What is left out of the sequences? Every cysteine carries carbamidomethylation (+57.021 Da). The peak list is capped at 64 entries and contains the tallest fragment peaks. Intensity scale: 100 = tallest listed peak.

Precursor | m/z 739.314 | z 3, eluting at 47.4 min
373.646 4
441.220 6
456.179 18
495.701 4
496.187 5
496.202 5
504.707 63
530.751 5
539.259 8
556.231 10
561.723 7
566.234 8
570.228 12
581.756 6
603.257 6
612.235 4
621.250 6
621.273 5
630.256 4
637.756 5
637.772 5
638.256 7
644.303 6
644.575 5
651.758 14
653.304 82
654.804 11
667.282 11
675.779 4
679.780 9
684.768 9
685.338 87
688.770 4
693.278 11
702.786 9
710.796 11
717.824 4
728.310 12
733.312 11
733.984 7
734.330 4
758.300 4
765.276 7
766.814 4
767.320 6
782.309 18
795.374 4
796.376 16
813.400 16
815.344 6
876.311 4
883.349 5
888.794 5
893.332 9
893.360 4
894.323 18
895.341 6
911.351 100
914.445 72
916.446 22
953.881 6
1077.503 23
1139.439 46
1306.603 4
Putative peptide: QGHNETDEPM(+15.99)FTQPFMYK (prob. 0.90)
Modifications: oxidation on M10
Elemental formula: C97H138N24O32S2
Share of listed intensity explained: 65%
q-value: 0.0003
Precursor neutral mass: 2214.920 Da
Stretches of unproven order: Q1-E5, M10-F11, P14-F15, M16-K18
Labelled peaks: b8 (911.351), y5 (685.338), y10++ (653.304), y7 (914.445), b9++ (504.707), b8-NH3 (894.323), b8++ (456.179), b7 (782.309), y6-NH3 (796.376), y6 (813.400), b11++ (651.758), b12-H2O++ (693.278), prec-H2O+++ (733.312), b6 (667.282), b8-H2O (893.332), b5 (566.234), b7-NH3 (765.276), y10-H2O++ (644.303), y3 (441.220), b9-H2O++ iso1 (496.202), internal-PM(+15.99)FTQ (621.273), b9-NH3++ (496.187), b9-H2O++ (495.701), y11++ (717.824)

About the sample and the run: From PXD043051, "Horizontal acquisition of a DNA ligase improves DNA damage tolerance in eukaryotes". The origin of the sample is Adineta vaga. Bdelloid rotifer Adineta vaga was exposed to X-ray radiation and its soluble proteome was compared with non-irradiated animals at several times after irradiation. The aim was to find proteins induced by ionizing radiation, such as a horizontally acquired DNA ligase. Sample conditions: material: whole animal soluble protein extract. The proteins underwent trypsin digestion. Run on timsTOF Pro.